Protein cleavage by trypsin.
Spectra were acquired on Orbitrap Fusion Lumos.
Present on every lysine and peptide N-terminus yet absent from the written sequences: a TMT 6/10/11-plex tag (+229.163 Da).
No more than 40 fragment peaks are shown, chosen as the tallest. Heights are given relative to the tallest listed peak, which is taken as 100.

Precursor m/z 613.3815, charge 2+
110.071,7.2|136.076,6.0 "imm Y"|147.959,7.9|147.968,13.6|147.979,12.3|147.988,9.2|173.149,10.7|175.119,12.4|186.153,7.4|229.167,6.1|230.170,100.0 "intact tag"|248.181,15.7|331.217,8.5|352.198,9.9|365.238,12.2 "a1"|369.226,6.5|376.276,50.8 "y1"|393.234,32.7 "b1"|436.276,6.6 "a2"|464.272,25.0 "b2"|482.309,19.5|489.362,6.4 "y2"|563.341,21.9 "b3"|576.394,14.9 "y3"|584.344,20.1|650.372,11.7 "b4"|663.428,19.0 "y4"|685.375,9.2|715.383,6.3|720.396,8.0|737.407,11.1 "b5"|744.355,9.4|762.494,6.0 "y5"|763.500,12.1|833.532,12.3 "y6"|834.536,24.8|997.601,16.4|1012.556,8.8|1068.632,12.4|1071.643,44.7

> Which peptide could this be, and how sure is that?
YAVSSIK (99%)

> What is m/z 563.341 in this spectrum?
What appears at m/z 563.341 is b3, namely the first 3 residues (YAV), charge 1+.

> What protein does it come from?
Hepatocyte growth factor-regulated tyrosine kinase substrate (HGS, A0A8C0PUN4), residues 277 to 283.